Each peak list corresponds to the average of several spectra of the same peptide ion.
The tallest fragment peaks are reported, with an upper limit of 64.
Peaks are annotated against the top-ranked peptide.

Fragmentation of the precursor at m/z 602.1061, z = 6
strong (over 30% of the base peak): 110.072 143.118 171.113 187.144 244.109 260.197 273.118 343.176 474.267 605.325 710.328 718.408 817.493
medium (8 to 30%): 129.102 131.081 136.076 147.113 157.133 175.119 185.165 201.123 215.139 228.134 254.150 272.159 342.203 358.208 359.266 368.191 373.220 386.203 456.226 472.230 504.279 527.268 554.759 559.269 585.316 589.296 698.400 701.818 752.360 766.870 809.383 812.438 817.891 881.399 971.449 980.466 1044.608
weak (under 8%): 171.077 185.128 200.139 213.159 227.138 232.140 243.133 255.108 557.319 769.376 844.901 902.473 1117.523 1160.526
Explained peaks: y1 (175.119) | y2 (232.140) | y4 (456.226) | y5 (527.268) | y9 (971.449) | y10++ (554.759) | b3 (472.230) | b4 (585.316) | b5 (698.400) | b6 (812.438) | y7-NH3 (752.360) | a4 (557.319) | internal IAS-H2O (254.150) | internal IAS (272.159) | immonium H (110.072) | immonium Y (136.076)
Best hit: WREILNTDSMHYHGSN[+0.9840]AGN[+0.9840]GGTVHSDEIASHGR [medium] or WREILN[+0.9840]TDSMHYHGSNAGN[+0.9840]GGTVHSDEIASHGR [very low]
Too few site-determining ions to place the modification firmly.
From protein: 1,4-alpha-glucan branching enzyme GlgB (glgB, P07762) | Taxon: Escherichia coli

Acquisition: The sample comes from Escherichia coli. MS2 fragmentation method: HCD.